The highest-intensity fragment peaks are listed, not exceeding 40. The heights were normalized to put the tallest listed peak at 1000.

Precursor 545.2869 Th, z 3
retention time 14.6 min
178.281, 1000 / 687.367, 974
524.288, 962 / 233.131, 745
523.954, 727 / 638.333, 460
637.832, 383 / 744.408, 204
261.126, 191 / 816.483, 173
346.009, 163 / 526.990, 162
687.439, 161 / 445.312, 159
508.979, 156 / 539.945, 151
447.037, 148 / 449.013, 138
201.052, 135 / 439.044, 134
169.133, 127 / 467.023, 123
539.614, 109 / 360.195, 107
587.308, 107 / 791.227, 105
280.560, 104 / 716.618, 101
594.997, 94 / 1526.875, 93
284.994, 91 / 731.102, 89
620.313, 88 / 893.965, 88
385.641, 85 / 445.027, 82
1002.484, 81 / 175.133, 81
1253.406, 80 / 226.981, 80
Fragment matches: y12(2+) 687.37 | precursor-CH4SO(3+)+i 524.29 | a2 233.13 | precursor-CH4SO(3+) 523.95 | y11(2+)+i 638.33 | y11(2+) 637.83 | b2 261.13 | y7 816.48 | y6 687.44 | y4 445.31 | precursor-NH3(3+)+i 539.95 | precursor-NH3(3+) 539.61 | b3 360.20 | y10(2+) 587.31
Proposed sequence: M[+15.9949]IVTNDQELEGLKK
P(correct): 90%
Modifications: oxidation on M1; Molecular formula: C69H120N18O25S; Backbone bonds with an ion: 6 of 13; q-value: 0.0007; From protein: Methionine aminopeptidase 2 (mapB, O34484); Residues whose order the peaks leave open: M1-I2, N5-Q7, L9-E10, G11-K14

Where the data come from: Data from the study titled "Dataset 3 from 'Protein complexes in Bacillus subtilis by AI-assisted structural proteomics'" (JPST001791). The analysed material came from Bacillus subtilis subsp. subtilis str. 168. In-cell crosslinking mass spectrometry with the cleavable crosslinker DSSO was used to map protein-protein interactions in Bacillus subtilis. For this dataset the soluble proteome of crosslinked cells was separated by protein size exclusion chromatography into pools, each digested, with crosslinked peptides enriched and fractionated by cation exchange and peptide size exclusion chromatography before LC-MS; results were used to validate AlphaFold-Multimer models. The sample: strain: 168; material: cells, soluble proteome; treatment: in-cell crosslinking with DSSO; extract: crosslinked peptides enriched by cation exchange and size exclusion chromatography. Protease for the digest: trypsin. The measurements were made on Orbitrap Fusion Lumos.